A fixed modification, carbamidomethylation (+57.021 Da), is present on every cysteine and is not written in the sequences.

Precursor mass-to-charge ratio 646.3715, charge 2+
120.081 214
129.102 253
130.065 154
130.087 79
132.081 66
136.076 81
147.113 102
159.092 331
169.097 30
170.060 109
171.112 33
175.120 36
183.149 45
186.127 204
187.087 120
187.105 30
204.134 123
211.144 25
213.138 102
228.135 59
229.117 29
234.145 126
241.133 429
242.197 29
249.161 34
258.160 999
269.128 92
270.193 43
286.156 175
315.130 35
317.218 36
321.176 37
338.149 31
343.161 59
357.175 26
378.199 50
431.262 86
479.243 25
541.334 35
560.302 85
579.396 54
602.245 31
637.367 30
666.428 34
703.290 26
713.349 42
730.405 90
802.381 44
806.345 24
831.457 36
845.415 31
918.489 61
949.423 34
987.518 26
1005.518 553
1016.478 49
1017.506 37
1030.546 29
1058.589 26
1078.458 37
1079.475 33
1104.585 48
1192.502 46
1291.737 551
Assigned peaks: 147.113 [y1], 234.145 [y2], 321.176 [y3], 378.199 [y4], 479.243 [y5], 713.349 [y7], 357.175 [y7^2+], 270.193 [b2], 579.396 [b5], 666.428 [b6], 1058.589 [b10], 129.102 [y1-H2O], 130.087 [y1-NH3], 1005.518 [y10-NH3], 242.197 [a2], 637.367 [prec-H2O^2+], 1291.737 [prec], 120.081 [imm F]
Peptide: RIPLVSFTGSSK - 0.99
PTMs: none | Theoretical neutral mass: 1290.7296 Da | Mass error: -0.9 ppm | Matched intensity: 34% | Protein's organism: Brachypodium distachyon

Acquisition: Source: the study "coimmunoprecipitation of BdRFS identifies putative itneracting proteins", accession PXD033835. Sampled organism(s): Brachypodium distachyon. Conditions of this sample: material: leaf; health: healthy; extract: co-immunoprecipitation eluate, in-gel trypsin digest. Proteins were subjected to digestion with trypsin. The spectra were recorded on Q Exactive HF. Where isotope peaks gave a fragment's charge, it was converted to its singly charged m/z.